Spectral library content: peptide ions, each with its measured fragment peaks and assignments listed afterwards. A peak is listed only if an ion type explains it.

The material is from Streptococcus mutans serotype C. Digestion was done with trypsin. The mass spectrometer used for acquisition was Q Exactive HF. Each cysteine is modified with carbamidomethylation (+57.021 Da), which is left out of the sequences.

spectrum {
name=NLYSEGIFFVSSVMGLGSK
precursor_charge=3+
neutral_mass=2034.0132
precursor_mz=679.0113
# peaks
200.139	0.931 "a2"
291.165	0.742 "y3"
391.194	0.304 "b3"
461.269	0.945 "y5"
592.307	0.732 "y6"
691.377	0.328 "y7"
778.410	0.264 "y8"
865.438	1.000 "y9"
964.495	0.589 "y10"
}
Match probability: 99%

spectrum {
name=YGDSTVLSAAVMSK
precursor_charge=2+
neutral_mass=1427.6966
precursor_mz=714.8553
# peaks
129.102	0.392 "y1-H2O"
130.086	0.056 "y1-NH3"
136.076	1.000 "imm(Y)"
147.113	0.149 "y1"
173.127	0.110 "int. TV-CO"
183.112	0.032 "int. TV-H2O"
193.097	0.068 "a2"
201.124	0.045 "int. TV"
203.067	0.037 "int. DS"
221.092	0.167 "b2"
230.113	0.040 "int. SAA"
234.145	0.137 "y2"
329.180	0.059 "int. SAAV"
336.119	0.347 "b3"
343.196	0.036 "int. LSAA"
365.185	0.289 "y3"
405.138	0.038 "b4-H2O"
464.253	0.131 "y4"
506.189	0.062 "b5-H2O"
524.199	0.042 "b5"
535.286	0.130 "y5"
606.330	0.116 "y6"
693.358	0.416 "y7"
806.443	0.517 "y8"
905.508	0.301 "y9"
1208.610	0.058 "y12"
1265.628	0.057 "y13"
}
Match probability: 99%